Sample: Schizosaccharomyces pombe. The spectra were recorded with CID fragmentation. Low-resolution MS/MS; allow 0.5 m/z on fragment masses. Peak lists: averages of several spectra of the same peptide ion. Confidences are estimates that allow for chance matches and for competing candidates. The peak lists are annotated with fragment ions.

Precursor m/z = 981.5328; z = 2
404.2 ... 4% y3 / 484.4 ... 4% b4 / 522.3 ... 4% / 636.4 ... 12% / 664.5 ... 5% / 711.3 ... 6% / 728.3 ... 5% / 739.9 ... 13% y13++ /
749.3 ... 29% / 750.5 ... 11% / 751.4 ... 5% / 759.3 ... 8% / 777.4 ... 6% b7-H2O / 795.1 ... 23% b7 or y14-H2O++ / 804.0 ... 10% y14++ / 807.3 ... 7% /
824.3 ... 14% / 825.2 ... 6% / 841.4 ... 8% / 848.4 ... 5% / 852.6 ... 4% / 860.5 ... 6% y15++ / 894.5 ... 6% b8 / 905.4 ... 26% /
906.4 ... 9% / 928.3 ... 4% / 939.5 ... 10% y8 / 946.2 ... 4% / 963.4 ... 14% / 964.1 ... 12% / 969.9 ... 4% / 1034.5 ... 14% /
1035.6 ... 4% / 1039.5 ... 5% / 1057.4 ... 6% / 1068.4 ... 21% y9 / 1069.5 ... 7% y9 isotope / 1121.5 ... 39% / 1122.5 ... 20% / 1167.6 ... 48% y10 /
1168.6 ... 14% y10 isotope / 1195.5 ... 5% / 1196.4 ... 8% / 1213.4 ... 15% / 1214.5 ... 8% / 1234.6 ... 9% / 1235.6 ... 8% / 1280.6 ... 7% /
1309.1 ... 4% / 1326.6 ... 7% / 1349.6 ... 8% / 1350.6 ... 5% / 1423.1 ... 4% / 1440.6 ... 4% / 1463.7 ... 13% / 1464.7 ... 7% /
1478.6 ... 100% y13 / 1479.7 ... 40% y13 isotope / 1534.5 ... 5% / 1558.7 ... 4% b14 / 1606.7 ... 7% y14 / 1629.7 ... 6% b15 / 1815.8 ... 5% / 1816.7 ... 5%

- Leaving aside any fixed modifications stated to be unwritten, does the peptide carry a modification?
  Nope.

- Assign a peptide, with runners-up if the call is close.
  EIIQPTIVESTSFLAWK (prob. 99%)